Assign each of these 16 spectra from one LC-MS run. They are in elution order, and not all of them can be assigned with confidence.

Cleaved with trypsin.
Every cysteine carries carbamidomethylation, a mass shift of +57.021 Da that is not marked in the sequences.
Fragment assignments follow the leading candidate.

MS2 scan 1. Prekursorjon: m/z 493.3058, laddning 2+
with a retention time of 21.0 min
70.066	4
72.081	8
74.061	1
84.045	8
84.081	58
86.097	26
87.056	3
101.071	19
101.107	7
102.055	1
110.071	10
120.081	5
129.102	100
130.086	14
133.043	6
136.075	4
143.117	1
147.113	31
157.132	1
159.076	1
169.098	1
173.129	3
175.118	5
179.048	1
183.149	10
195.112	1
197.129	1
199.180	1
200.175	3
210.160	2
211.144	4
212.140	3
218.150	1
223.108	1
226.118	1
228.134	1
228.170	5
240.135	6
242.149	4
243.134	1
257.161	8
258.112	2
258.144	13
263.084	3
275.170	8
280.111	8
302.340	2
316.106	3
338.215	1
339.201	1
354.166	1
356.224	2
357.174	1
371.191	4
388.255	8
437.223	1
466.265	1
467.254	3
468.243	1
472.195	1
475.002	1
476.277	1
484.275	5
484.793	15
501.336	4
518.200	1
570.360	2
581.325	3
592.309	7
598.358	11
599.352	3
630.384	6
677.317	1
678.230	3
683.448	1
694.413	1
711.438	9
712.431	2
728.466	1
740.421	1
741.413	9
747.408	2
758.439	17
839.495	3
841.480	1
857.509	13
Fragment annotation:
147.113,y1 +K
275.170,y2 +Q
388.255,y3 +L
501.336,y4 +I
630.384,y5 +E
758.439,y6 +Q
857.509,y7 +V
228.170,b2 +KV
356.224,b3 +Q
598.358,b5 +EI
711.438,b6 +L
839.495,b7 +Q
129.102,y1-H2O
130.086,y1-NH3
257.161,y2-H2O
258.144,y2-NH3
740.421,y6-H2O
741.413,y6-NH3
210.160,b2-H2O
211.144,b2-NH3
338.215,b3-H2O
339.201,b3-NH3
467.254,b4-H2O
468.243,b4-NH3
581.325,b5-NH3
694.413,b6-NH3
101.107,a1
200.175,a2
570.360,a5
683.448,a6
484.793,prec-NH3^2
228.134,int(VQ)
242.149,int(LQ)
243.134,int(EI)
357.174,int(VQE)
371.191,int(QEI)
484.275,int(QEIL)
72.081,Imm-V
84.045,Imm-E-H2O
84.081,Imm-K-NH3
86.097,Imm-L/I
101.071,Imm-Q
102.055,Imm-E
Sequence: KVQEILQK (firm, 98%)
Monoisotopic mass: 984.5968 Da | Share of listed intensity explained: 79% | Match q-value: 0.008 | Residues whose order the peaks leave open: none

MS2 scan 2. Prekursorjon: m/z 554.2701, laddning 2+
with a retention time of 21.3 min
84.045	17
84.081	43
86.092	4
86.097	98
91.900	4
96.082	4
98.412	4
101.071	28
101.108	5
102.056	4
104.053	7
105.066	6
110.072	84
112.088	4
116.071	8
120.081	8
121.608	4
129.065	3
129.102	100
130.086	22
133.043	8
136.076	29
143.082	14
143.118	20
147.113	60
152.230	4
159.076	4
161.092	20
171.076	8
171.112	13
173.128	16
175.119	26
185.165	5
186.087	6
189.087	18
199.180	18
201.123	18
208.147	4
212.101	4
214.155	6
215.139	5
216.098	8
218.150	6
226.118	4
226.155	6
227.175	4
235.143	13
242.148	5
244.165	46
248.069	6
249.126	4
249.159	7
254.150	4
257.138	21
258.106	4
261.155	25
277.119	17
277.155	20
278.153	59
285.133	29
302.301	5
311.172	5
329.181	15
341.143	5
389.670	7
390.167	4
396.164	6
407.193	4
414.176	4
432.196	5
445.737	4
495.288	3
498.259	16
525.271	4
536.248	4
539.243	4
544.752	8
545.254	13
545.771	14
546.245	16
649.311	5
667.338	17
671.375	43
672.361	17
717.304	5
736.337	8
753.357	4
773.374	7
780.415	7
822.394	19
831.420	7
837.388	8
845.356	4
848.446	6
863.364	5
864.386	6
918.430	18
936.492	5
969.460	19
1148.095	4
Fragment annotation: no ion series assigned
Sequence: unassigned

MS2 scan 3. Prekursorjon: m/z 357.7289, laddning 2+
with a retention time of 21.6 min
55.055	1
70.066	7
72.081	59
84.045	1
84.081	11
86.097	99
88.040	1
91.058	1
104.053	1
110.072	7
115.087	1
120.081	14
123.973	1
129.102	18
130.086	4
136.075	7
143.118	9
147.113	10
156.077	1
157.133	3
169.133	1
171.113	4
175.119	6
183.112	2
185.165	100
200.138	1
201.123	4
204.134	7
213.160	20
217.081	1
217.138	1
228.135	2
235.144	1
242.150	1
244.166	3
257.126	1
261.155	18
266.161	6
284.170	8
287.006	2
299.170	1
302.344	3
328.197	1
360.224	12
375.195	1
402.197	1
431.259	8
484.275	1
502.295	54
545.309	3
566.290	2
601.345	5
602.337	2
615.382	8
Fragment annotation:
147.113,y1 +K
204.134,y2 +G
261.155,y3 +G
360.224,y4 +V
431.259,y5 +A
502.295,y6 +A
615.382,y7 +I
213.160,b2 +VI
129.102,y1-H2O
130.086,y1-NH3
185.165,a2
143.118,int(AV-CO)
171.113,int(AV)
228.135,int(AVG)
242.150,int(AAV)
299.170,int(AAVG)
72.081,Imm-V
84.081,Imm-K-NH3
86.097,Imm-L/I
Sequence: VIAAVGGK (firm, 98%)
Monoisotopic mass: 713.4436 Da | Share of listed intensity explained: 81% | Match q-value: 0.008 | Residues whose order the peaks leave open: none

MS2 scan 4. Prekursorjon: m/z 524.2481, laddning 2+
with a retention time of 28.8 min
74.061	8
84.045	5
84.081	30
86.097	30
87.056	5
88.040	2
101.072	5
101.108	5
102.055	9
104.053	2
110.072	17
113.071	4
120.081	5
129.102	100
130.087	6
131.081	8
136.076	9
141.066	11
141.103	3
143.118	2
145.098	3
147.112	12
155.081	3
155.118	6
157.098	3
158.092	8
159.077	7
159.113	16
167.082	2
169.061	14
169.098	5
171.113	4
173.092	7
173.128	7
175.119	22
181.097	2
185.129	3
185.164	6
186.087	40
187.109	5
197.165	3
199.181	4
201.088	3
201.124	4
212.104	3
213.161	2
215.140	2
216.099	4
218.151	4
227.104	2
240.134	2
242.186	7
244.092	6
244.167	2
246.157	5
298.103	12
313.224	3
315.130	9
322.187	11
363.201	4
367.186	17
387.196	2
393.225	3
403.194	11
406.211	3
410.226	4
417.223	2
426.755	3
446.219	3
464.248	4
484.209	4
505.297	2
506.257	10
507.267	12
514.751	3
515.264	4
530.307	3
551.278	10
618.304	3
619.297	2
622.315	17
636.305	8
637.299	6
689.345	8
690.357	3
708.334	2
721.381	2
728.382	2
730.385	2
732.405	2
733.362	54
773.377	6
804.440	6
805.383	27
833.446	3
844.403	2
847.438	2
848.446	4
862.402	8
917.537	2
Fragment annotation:
175.119,y1 +R
246.157,y2 +A
393.225,y3 +F
507.267,y4 +N
636.305,y5 +E
733.362,y6 +P
367.186,y6^2
862.402,y7 +E
186.087,b2 +AN
315.130,b3 +E
618.304,y5-H2O
844.403,y7-H2O
169.061,b2-NH3
298.103,b3-NH3
158.092,a2
84.045,Imm-E-H2O
87.056,Imm-N
102.055,Imm-E
120.081,Imm-F
Sequence: ANEPENFAR (firm, 99%)
Monoisotopic mass: 1046.4781 Da | Share of listed intensity explained: 30% | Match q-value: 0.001 | Residues whose order the peaks leave open: A1-N2

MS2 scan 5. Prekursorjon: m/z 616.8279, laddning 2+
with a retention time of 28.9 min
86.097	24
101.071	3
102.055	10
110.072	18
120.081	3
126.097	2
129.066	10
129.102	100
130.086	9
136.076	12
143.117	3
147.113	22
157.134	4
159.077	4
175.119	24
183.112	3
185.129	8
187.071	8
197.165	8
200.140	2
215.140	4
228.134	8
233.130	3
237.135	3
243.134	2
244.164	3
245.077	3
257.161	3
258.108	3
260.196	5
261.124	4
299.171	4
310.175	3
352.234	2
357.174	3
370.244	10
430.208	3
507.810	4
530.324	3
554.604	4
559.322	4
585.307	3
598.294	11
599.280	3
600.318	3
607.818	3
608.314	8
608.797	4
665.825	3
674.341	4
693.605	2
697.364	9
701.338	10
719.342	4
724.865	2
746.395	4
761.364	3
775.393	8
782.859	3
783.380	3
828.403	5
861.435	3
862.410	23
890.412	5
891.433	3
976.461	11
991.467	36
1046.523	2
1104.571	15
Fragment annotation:
175.119,y1 +R
559.322,y5
775.393,y7 +TD
890.412,y8 +D
991.467,y9 +T
1104.571,y10 +I
674.341,b6
607.818,prec-H2O^2
608.314,prec-NH3^2
86.097,Imm-L/I
102.055,Imm-E
Sequence: KITDTDAEIAR (good, 90%)
Monoisotopic mass: 1231.6408 Da | Share of listed intensity explained: 26% | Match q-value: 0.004 | Residues whose order the peaks leave open: T5-D6, A7-A10

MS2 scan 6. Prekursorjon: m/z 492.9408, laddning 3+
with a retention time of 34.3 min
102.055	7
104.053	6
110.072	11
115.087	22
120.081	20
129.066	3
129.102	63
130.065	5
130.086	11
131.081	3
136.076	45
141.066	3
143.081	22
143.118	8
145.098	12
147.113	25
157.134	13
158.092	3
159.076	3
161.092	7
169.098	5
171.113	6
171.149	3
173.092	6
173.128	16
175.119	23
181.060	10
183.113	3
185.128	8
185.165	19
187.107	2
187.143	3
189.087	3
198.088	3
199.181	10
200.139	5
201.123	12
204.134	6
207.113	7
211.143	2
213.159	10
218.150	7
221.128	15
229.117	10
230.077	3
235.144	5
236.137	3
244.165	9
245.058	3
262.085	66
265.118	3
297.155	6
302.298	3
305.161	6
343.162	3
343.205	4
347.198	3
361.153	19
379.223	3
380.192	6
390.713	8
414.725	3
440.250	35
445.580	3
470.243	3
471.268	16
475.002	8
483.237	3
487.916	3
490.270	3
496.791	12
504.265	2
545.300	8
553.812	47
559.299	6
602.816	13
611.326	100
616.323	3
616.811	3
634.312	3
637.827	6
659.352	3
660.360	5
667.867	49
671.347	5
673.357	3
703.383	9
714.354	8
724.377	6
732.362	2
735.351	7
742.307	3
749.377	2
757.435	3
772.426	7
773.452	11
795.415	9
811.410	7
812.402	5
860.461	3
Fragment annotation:
175.119,y1 +R
343.205,y3 +PA
347.198,y6^2 +HGR
390.713,y7^2 +S
440.250,y8^2 +V
496.791,y9^2 +I
553.812,y10^2 +N
611.326,y11^2 +D
667.867,y12^2 +I
445.580,y12^3
703.383,y13^2 +A
143.081,b2 +AA
616.323,b12^2
158.092,y1-NH3
545.300,y10-NH3^2
602.816,y11-NH3^2
659.352,y12-NH3^2
115.087,a2
343.162,int(IDN)
110.072,Imm-H
Sequence: AAIDNIVSHGRPAR (firm, 99%)
Monoisotopic mass: 1475.7957 Da | Share of listed intensity explained: 36% | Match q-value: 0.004 | Residues whose order the peaks leave open: H9-R11

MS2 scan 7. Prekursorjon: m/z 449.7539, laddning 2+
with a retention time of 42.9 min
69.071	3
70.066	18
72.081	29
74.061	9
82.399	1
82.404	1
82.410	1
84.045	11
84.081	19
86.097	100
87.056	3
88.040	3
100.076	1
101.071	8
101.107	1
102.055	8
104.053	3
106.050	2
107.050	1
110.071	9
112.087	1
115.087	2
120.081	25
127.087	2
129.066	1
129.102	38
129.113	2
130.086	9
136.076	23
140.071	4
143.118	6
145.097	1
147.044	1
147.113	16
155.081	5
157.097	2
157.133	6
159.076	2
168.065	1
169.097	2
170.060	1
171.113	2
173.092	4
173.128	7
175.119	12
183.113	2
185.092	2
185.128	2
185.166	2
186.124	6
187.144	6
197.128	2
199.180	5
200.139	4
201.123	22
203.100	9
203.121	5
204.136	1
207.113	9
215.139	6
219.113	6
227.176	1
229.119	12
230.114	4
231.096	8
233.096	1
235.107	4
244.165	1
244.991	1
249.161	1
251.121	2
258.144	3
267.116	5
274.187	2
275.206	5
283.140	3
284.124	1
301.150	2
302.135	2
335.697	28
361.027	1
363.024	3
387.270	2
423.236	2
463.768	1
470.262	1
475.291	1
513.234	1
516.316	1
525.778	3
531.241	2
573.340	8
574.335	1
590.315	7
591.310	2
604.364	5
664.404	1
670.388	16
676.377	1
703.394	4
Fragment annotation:
175.119,y1 +R
274.187,y2 +V
387.270,y3 +L
516.316,y4 +E
573.340,y5 +G
670.388,y6 +P
335.697,y6^2
229.119,b2 +VE
201.123,a2
284.124,int(EPG)
70.066,Imm-P
72.081,Imm-V
84.045,Imm-E-H2O
86.097,Imm-L/I
102.055,Imm-E
112.087,Imm-R-NH3
129.113,Imm-R
Sequence: VEPGELVR (fair, 80%)

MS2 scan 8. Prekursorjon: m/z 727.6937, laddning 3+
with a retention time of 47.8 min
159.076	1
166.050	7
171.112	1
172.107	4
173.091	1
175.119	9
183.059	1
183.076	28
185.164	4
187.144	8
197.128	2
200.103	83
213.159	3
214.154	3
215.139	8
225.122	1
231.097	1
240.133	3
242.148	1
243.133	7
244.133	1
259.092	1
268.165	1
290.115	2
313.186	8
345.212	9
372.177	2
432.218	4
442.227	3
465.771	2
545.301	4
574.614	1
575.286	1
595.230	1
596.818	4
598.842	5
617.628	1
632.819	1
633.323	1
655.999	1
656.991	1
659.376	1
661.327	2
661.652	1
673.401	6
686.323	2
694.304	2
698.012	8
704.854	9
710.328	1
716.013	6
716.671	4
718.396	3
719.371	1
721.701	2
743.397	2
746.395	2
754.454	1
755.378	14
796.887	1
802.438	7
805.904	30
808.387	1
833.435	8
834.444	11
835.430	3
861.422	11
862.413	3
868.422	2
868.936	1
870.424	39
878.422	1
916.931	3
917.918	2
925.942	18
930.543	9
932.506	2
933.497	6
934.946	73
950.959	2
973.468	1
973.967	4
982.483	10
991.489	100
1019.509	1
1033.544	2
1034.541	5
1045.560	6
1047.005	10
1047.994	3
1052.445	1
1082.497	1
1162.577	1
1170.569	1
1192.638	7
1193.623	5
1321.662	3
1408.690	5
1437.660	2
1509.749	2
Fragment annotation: no ion series assigned
Sequence: no confident match

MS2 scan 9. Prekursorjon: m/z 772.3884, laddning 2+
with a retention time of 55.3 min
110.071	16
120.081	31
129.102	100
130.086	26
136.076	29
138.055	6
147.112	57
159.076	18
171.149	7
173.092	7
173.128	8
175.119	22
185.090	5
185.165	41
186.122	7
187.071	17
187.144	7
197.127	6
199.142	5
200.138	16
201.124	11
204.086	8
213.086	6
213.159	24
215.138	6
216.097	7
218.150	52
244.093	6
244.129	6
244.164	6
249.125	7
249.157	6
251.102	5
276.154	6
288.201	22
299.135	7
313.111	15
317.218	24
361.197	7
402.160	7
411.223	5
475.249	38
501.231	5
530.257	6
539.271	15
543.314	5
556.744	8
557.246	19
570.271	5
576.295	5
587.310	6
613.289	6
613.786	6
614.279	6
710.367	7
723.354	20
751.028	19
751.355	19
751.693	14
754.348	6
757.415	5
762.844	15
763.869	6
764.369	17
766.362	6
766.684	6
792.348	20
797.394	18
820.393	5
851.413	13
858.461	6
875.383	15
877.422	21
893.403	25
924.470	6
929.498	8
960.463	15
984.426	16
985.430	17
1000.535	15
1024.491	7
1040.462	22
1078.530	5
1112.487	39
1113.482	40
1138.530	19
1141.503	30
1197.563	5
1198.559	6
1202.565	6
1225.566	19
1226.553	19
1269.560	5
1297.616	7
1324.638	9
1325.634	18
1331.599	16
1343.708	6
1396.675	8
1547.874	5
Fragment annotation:
147.112,y1 +K
276.154,y2 +E
710.367,y6
797.394,y7 +S
960.463,y8 +Y
1202.565,y10 +NQ
1331.599,y11 +E
213.159,b2 +IV
129.102,y1-H2O
130.086,y1-NH3
185.165,a2
763.869,prec-NH3^2
136.076,Imm-Y
Sequence: IVENQYSGITYEK (good, 85%)
Monoisotopic mass: 1542.7566 Da | Share of listed intensity explained: 24% | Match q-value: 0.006 | Residues whose order the peaks leave open: I1-V2, N4-Q5, G8-Y11

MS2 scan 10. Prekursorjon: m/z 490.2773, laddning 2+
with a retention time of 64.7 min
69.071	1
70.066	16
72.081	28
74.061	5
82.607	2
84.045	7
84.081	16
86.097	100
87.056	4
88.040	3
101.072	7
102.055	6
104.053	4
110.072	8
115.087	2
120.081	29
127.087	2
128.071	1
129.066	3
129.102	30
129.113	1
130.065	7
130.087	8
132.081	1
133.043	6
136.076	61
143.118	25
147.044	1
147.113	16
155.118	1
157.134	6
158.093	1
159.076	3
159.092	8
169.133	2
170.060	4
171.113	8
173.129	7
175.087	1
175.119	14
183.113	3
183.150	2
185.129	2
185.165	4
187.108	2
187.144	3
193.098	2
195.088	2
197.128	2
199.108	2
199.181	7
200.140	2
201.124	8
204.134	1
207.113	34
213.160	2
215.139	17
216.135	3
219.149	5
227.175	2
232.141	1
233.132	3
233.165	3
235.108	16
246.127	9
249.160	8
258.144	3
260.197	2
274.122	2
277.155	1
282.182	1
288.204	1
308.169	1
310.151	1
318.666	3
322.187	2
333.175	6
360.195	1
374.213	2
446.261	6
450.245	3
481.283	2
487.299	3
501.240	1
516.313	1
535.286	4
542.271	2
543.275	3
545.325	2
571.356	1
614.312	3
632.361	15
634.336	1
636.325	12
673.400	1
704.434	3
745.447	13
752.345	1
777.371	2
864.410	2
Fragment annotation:
147.113,y1 +K
333.175,y3 +GE
446.261,y4 +L
545.325,y5 +V
632.361,y6 +S
745.447,y7 +I
235.108,b2 +AY
129.102,y1-H2O
130.087,y1-NH3
258.144,y2-H2O
308.169,y6-NH3^2
207.113,a2
143.118,int(LG-CO)
171.113,int(LG)
173.129,int(IS-CO)
183.113,int(IS-H2O)
185.165,int(VL-CO)
187.108,int(SV)
201.124,int(IS)
213.160,int(VL)
249.160,int(YI-CO)
277.155,int(YI)
72.081,Imm-V
84.045,Imm-E-H2O
84.081,Imm-K-NH3
86.097,Imm-L/I
102.055,Imm-E
136.076,Imm-Y
Sequence: AYISVLGEK (good, 95%)
Monoisotopic mass: 978.5386 Da | Share of listed intensity explained: 61% | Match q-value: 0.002 | Residues whose order the peaks leave open: A1-Y2, G7-E8

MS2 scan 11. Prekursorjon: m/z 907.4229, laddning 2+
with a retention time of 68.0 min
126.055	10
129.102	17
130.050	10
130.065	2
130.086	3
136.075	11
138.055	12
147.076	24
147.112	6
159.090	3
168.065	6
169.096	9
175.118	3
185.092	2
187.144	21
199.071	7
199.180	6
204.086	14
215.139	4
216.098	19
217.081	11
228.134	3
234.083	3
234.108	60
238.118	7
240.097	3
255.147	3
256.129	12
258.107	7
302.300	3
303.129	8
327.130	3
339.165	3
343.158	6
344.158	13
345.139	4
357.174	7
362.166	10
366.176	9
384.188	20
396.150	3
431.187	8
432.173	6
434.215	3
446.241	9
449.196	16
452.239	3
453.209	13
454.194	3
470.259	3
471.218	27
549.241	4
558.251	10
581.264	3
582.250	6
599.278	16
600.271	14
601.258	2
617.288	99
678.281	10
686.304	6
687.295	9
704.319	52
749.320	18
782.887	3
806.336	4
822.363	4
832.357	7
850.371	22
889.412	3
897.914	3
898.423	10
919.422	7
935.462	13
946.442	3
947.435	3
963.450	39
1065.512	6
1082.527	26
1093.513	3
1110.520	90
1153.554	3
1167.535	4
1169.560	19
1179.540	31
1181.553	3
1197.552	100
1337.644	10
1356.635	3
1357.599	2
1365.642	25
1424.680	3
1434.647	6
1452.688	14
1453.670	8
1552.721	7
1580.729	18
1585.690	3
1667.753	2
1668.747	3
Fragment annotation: no ion series assigned
Sequence: none found

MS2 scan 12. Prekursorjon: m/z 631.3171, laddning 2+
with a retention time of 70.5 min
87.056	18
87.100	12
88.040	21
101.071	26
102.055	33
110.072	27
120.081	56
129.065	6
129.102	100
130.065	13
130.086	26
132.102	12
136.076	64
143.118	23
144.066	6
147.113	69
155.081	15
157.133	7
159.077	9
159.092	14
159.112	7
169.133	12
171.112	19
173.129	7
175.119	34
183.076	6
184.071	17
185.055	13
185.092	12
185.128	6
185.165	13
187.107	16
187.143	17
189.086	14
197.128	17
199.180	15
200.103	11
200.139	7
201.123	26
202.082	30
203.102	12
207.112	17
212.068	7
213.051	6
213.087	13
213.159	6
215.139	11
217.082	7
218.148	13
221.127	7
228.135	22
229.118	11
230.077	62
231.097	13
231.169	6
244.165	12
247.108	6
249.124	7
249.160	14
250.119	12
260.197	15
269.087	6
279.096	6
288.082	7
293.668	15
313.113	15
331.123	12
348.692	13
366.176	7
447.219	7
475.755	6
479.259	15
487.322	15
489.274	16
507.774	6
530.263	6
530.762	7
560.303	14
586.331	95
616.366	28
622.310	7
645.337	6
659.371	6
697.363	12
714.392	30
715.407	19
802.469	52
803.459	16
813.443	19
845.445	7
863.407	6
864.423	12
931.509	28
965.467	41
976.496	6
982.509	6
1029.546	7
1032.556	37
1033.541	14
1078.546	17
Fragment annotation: no ion series assigned
Sequence: no confident match

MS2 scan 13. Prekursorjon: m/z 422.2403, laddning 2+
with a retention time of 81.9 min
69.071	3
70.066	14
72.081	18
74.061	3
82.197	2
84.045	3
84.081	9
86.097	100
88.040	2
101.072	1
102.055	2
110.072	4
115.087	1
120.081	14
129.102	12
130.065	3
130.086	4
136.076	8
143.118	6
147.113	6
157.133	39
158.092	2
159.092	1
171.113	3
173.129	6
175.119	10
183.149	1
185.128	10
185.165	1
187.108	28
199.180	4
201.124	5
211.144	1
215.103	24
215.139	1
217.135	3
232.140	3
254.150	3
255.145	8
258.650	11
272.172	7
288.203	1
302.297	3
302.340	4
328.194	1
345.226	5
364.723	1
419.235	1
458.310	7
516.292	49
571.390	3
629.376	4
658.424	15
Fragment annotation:
175.119,y1 +R
272.172,y2 +P
419.235,y3 +F
516.292,y4 +P
258.650,y4^2
629.376,y5 +I
364.723,y6^2 +V
215.103,b2 +DV
158.092,y1-NH3
255.145,y2-NH3
88.040,a1
187.108,a2
183.149,int(IP-CO)
211.144,int(IP)
70.066,Imm-P
72.081,Imm-V
86.097,Imm-L/I
120.081,Imm-F
Sequence: DVIPFPR (good, 95%)
Monoisotopic mass: 842.4650 Da | Share of listed intensity explained: 61% | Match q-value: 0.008 | Residues whose order the peaks leave open: none

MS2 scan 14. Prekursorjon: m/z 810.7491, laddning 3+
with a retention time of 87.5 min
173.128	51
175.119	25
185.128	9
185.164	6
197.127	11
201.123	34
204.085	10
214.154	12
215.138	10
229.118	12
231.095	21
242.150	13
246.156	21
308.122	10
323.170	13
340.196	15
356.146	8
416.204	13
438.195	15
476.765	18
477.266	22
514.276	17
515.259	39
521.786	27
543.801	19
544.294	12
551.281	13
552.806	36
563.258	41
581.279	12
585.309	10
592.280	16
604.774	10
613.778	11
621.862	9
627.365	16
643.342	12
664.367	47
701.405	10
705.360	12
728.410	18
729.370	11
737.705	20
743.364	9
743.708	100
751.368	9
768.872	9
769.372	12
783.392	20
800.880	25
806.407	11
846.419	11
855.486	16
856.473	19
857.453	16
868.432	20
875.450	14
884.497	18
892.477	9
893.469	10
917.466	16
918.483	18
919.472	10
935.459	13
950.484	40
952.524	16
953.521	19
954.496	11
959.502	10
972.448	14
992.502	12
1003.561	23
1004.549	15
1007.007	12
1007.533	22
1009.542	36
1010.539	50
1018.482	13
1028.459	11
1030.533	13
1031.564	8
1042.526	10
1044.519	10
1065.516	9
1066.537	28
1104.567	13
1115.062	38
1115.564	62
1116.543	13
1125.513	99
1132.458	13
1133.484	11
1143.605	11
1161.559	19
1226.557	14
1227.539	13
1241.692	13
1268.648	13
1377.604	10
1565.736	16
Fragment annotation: no ion series assigned
Sequence: unidentified

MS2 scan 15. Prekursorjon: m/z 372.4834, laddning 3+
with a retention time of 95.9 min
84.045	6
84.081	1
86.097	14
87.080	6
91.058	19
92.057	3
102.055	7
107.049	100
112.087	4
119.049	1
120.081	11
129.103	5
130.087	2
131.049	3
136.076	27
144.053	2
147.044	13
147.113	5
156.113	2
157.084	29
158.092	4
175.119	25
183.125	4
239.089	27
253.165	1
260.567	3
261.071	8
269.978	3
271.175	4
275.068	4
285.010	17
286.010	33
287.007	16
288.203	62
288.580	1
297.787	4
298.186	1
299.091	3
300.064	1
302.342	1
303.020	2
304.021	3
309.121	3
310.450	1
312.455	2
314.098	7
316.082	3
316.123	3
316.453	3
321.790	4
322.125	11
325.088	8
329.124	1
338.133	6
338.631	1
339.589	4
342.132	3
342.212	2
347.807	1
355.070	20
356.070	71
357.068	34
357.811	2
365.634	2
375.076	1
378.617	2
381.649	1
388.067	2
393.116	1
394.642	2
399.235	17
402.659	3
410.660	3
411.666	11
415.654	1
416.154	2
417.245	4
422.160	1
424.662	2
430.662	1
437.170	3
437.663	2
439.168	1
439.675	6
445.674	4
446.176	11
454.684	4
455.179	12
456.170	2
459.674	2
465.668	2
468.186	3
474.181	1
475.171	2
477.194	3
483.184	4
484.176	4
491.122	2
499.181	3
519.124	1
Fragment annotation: no ion series assigned
Sequence: unassigned

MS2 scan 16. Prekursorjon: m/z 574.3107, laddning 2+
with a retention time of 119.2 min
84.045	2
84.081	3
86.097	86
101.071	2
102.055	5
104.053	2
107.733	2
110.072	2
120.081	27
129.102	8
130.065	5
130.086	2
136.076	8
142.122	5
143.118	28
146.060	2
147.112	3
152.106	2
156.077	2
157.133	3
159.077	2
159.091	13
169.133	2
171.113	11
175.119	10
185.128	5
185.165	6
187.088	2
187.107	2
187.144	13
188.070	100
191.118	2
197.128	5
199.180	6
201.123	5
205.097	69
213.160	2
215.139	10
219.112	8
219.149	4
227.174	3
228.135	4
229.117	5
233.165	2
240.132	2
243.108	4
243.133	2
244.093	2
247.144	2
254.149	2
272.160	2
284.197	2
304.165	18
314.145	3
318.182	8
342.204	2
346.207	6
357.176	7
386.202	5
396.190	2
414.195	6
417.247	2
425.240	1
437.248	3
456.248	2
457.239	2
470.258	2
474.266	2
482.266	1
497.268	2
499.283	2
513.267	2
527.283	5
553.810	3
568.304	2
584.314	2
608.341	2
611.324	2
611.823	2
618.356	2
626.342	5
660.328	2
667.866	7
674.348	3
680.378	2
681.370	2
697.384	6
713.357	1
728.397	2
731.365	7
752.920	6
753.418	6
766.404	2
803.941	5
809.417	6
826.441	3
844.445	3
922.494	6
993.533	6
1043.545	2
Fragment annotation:
205.097,y1 +W
304.165,y2 +V
171.113,b2 +GI
228.135,b3 +G
414.195,b5 +GE
527.283,b6 +I
626.342,b7 +V
697.384,b8 +A
844.445,b9 +F
187.088,y1-H2O
396.190,b5-H2O
608.341,b7-H2O
826.441,b9-H2O
143.118,a2
386.202,a5
499.283,a6
185.165,int(IV-CO)
191.118,int(AF-CO)
213.160,int(IV)
215.139,int(EI-CO)
219.112,int(AF)
219.149,int(FV-CO)
243.133,int(EI)
244.093,int(GGE)
247.144,int(FV)
284.197,int(IVA)
318.182,int(VAF)
342.204,int(EIV)
357.176,int(IGGE)
417.247,int(VAFV)
84.045,Imm-E-H2O
86.097,Imm-L/I
102.055,Imm-E
120.081,Imm-F
159.091,Imm-W
Sequence: GIGGEIVAFVW (good, 95%)
Monoisotopic mass: 1146.6073 Da | Share of listed intensity explained: 53% | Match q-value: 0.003 | Residues whose order the peaks leave open: G1-I2, G4-E5